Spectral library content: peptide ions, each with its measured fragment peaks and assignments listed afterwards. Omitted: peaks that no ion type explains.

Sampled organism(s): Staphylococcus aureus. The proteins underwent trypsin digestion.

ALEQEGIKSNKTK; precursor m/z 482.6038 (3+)
    mass=102.055;height=6 = Imm-E
    mass=129.103;height=32 = y1-H2O
    mass=130.087;height=11 = y1-NH3
    mass=147.113;height=20 = y1
    mass=157.134;height=100 = a2
    mass=185.129;height=22 = b2
    mass=230.149;height=6 = y2-H2O
    mass=240.098;height=20 = internal EQ-H2O
    mass=243.136;height=10 = internal LE
    mass=248.162;height=13 = y2
    mass=258.109;height=7 = internal EQ
    mass=371.194;height=6 = internal LEQ
    mass=438.273;height=8 = y8++
    mass=493.785;height=8 = y9-H2O++
    mass=502.794;height=13 = y9++
    mass=557.809;height=11 = y10-H2O++
    mass=558.306;height=20 = y10-NH3++
    mass=566.823;height=13 = y10++
    mass=577.336;height=9 = y5
    mass=622.336;height=56 = y11-H2O++
    mass=631.341;height=67 = y11++
    mass=687.883;height=22 = y12++
    mass=705.425;height=9 = y6
    mass=875.537;height=9 = y8
Confidence: almost certain, 99%

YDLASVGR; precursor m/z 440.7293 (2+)
    mass=72.081;height=11 = Imm-V
    mass=86.097;height=63 = Imm-L/I
    mass=88.040;height=6 = Imm-D
    mass=112.087;height=3 = Imm-R-NH3
    mass=136.076;height=100 = Imm-Y
    mass=157.134;height=5 = internal LA-CO
    mass=158.093;height=3 = y1-NH3
    mass=175.119;height=14 = y1
    mass=185.129;height=4 = internal LA
    mass=201.124;height=5 = internal DL-CO
    mass=215.114;height=4 = y2-NH3
    mass=229.117;height=3 = internal DL
    mass=232.140;height=4 = y2
    mass=251.102;height=22 = a2
    mass=279.096;height=36 = b2
    mass=301.685;height=5 = y6++
    mass=331.208;height=6 = y3
    mass=392.184;height=6 = b3
    mass=418.241;height=39 = y4
    mass=489.278;height=46 = y5
    mass=585.335;height=3 = y6-NH3
    mass=602.362;height=72 = y6
    mass=717.390;height=18 = y7
Confidence: almost certain, 99%

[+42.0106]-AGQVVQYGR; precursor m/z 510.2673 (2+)
    mass=72.082;height=15 = Imm-V
    mass=84.045;height=4 = Imm-Q-NH3
    mass=86.061;height=8 = a1
    mass=101.071;height=7 = Imm-Q
    mass=112.087;height=2 = Imm-R-NH3
    mass=114.055;height=22 = b1
    mass=136.076;height=2 = Imm-Y
    mass=153.066;height=4 = b2-H2O
    mass=158.093;height=6 = y1-NH3
    mass=171.077;height=18 = b2
    mass=175.119;height=15 = y1
    mass=186.088;height=100 = internal GQ
    mass=200.139;height=4 = internal QV-CO
    mass=215.115;height=2 = y2-NH3
    mass=228.135;height=7 = internal QV
    mass=232.141;height=15 = y2
    mass=271.139;height=3 = a3
    mass=281.124;height=7 = b3-H2O
    mass=285.156;height=9 = internal GQV
    mass=299.135;height=55 = b3
    mass=311.669;height=3 = y5++
    mass=327.202;height=3 = internal QVV
    mass=370.210;height=7 = a4
    mass=378.179;height=7 = y3-NH3
    mass=380.194;height=3 = b4-H2O
    mass=395.204;height=25 = y3
    mass=398.204;height=24 = b4
    mass=501.261;height=4 = prec-H2O++
    mass=505.252;height=4 = y4-H2O
    mass=506.234;height=7 = y4-NH3
    mass=523.264;height=45 = y4
    mass=622.332;height=97 = y5
    mass=704.368;height=2 = y6-NH3
    mass=721.400;height=61 = y6
    mass=832.433;height=3 = y7-NH3
    mass=849.456;height=4 = y7
    mass=889.454;height=2 = y8-NH3
    mass=906.484;height=5 = y8
Confidence: almost certain, 99%